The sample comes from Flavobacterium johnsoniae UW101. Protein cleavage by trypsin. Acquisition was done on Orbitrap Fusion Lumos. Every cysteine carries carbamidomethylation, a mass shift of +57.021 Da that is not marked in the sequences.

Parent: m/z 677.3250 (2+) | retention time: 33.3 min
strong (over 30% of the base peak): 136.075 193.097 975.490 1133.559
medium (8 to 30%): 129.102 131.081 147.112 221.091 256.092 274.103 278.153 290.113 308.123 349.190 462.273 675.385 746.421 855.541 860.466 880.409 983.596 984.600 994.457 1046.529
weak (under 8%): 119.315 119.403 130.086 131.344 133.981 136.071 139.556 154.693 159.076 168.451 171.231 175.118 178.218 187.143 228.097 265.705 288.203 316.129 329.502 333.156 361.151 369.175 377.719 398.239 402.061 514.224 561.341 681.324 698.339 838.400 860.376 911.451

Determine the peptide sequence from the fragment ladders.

The 2+ precursor at m/z 677.3250 corresponds to a neutral mass of 1352.635 Da.

y ions, from the C-terminus, starting at water plus a proton (19.018):
y1 147.112: +128.094 = K
y2 278.153: +131.041 = M
y3 349.190: +71.037 = A
y4 462.273: +113.083 = L/I
y5 561.341: +99.068 = V
y6 675.385: +114.044 = N
y7 746.421: +71.036 = A
y8 860.466: +114.045 = N
y9 975.490: +115.024 = D
y10 1046.529: +71.039 = A
y11 1133.559: +87.030 = S
What remains between the final y ion and the whole peptide (MH+)? 220.08 = a mass that would fit G + Y

The b ladder begins at 1.007 (a proton) and is read from the N-terminus:
b2 221.091: +220.084 = a mass that would fit G + Y
b3 308.123: +87.032 = S

Partial sequence: <220.084>SADNANVLAMK. I and L are not distinguished.

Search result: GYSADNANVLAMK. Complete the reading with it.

GY accounts for the 220.084 gap (calc. 220.085).
The peptide's calculated mass is 1352.639 Da.

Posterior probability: 99%
Matched peaks:
  147.112 y1
  278.153 y2
  349.190 y3
  462.273 y4
  561.341 y5
  675.385 y6
  746.421 y7
  860.466 y8
  975.490 y9
  1046.529 y10
  1133.559 y11
  221.091 b2
  308.123 b3
  129.102 y1-H2O
  130.086 y1-NH3
  290.113 b3-H2O
  361.151 b4-H2O
  193.097 a2
  131.081 internal SA-CO
  159.076 internal SA
  256.092 internal SAD-H2O
  274.103 internal SAD
  398.239 internal ANVL
  136.075 Y immonium